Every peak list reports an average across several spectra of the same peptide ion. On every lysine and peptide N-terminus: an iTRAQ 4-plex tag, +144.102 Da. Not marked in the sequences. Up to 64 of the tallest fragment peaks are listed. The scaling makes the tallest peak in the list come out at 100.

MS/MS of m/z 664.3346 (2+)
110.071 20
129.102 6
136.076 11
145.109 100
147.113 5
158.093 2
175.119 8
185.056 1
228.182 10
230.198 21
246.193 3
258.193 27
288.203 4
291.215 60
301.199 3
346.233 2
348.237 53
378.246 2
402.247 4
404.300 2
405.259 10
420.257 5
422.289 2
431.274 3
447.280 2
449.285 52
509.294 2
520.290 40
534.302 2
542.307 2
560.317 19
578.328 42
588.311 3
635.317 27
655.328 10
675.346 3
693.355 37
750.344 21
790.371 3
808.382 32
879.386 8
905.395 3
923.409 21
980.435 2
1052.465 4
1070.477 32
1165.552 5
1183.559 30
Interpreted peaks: 145.11 (intact tag); 230.20 (a1); 258.19 (b1); 291.22 (y1); 348.24 (y2); 405.26 (b2); 431.27 (y3-H2O); 449.29 (y3); 520.29 (b3); 560.32 (y4-H2O); 578.33 (y4); 635.32 (b4); 655.33 (precursor-H2O++); 675.35 (y5-H2O); 693.36 (y5); 750.34 (b5); 790.37 (y6-H2O); 808.38 (y6); 879.39 (b6); 905.40 (y7-H2O); 923.41 (y7); 980.44 (b7); 1052.47 (y8-H2O); 1070.48 (y8)
Putative IDs:
* LFDDDETGK [very high]
Mods: only the fixed ones; Explained intensity: 82%; Order not fixed by the main ion series: none

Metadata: This one is from Plasmodium falciparum. Fragmentation: HCD.